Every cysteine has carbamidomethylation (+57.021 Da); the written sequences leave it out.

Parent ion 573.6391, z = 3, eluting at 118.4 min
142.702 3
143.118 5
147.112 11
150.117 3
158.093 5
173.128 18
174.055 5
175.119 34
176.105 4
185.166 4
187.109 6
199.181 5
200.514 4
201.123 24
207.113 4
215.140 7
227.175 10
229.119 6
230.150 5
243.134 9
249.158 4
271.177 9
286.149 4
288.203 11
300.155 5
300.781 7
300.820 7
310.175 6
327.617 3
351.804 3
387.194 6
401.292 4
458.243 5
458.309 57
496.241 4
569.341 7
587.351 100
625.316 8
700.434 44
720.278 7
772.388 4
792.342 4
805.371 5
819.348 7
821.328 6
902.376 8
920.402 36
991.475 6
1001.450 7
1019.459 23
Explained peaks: y1 (175.119); y2 (288.203); y4 (458.309); y5 (587.351); y6 (700.434); b2 (201.123); b6 (805.371); b7 (920.402); b8 (1019.459); y1-NH3 (158.093); y2-NH3 (271.177); y5-H2O (569.341); b8-H2O (1001.450); a2 (173.128); a8 (991.475); int LI-CO (199.181); int IE-CO (215.140); int LI (227.175); int TK (230.150); int IE (243.134); int IEG (300.155)
ID: VTKEEW[+31.9898]DVIEGLIR
Estimated confidence: very likely
Mods: dioxidation on W6
Calculated mass: 1717.8887 Da
Bond coverage: 8 of 13
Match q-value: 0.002
Organism: Rattus norvegicus
Residues whose order the peaks leave open: V1-T2, K3-W6, G11-L12

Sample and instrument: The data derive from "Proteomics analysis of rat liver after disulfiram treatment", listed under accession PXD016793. Sampled organism(s): Rattus norvegicus. Sample details: strain: Sprague-Dawley; material: liver; treatment: none (standard diet alone); dose: 0 mg/kg body weight; medium: standard diet; time: 12 weeks. Digestion was done with trypsin. The spectra come from Q Exactive, and fragmentation was by HCD.